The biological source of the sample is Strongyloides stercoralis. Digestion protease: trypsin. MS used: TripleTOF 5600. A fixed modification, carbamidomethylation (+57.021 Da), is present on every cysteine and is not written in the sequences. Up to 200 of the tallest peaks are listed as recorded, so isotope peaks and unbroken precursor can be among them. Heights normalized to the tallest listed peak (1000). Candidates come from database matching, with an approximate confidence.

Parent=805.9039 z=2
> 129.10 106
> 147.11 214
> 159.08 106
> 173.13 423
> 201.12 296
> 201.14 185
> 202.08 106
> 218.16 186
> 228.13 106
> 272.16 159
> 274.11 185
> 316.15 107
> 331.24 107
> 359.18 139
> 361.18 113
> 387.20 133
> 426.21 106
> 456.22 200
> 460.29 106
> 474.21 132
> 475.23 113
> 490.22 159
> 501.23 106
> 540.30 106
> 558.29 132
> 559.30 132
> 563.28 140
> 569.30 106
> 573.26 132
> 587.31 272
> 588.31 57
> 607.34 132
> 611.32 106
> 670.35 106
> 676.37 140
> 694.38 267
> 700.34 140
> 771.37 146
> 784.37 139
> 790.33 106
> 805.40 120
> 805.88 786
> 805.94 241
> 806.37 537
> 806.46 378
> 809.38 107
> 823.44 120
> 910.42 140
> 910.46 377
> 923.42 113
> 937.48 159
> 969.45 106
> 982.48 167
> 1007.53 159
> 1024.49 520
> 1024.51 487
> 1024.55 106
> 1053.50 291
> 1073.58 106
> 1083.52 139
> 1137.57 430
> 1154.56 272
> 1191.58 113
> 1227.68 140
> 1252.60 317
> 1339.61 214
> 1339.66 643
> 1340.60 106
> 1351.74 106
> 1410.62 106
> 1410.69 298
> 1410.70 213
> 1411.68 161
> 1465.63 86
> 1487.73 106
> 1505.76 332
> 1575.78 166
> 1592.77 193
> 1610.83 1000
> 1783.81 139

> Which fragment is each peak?
147.11 [y1], 331.24 [y3], 607.34 [y5], 694.38 [y6], 910.46 [y8], 1024.49 [y9], 1137.57 [y10], 569.30 [y10++], 1252.60 [y11], 1339.66 [y12], 1410.69 [y13], 201.12 [b2], 272.16 [b3], 587.31 [b6], 676.37 [y6-H2O], 1505.76 [y14-H2O], 456.22 [b5-H2O], 771.37 [b8-NH3], 173.13 [a2], 588.31 [b6 isotope], 1411.68 [y13 isotope]

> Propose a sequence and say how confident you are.
SLASDINSESFEIAK 0.99

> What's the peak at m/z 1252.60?
Peak m/z 1252.60 -> y11: the last 11 residues (DINSESFEIAK), charge 1+.